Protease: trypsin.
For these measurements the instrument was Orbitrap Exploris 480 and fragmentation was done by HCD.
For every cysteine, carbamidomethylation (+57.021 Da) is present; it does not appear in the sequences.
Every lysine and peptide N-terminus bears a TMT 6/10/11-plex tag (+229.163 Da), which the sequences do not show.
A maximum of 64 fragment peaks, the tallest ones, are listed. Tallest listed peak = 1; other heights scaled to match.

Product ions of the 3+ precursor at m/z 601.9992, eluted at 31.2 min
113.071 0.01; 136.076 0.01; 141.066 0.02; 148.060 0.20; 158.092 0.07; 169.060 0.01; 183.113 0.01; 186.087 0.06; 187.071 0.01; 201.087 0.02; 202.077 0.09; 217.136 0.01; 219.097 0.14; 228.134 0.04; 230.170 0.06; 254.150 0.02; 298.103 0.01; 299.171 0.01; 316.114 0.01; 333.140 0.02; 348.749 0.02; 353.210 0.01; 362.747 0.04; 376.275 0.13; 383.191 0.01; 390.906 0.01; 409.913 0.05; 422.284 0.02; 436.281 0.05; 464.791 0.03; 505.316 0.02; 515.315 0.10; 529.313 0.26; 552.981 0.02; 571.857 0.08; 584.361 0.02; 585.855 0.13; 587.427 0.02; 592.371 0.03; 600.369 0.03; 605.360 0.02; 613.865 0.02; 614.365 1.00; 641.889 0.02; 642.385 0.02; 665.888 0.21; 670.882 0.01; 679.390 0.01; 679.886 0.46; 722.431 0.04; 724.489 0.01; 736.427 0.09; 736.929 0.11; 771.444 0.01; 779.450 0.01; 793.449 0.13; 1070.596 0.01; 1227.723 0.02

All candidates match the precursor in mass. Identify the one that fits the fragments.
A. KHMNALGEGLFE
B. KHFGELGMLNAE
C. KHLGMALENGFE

B.

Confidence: very strong
Peak identities: y1 = 148.06 | internal-NA-CO = 158.09 | internal-GE-H2O = 169.06 | internal-NA = 186.09 | internal-GE = 187.07 | y2-H2O = 201.09 | y2 = 219.10 | internal-LN = 228.13 | intact tag = 230.17 | internal-LNA = 299.17 | y3-NH3 = 316.11 | y3 = 333.14 | b2++ = 362.75 | b3++ = 436.28 | b4++ = 464.79 | b5++ = 529.31 | b6++ = 585.86 | b1 = 587.43 | b7-H2O++ = 605.36 | b7++ = 614.37 | b8-H2O++ = 670.88 | b8++ = 679.89 | b2 = 724.49 | b9++ = 736.43 | b9++ M+1 = 736.93 | b10++ = 793.45 | b7 = 1227.72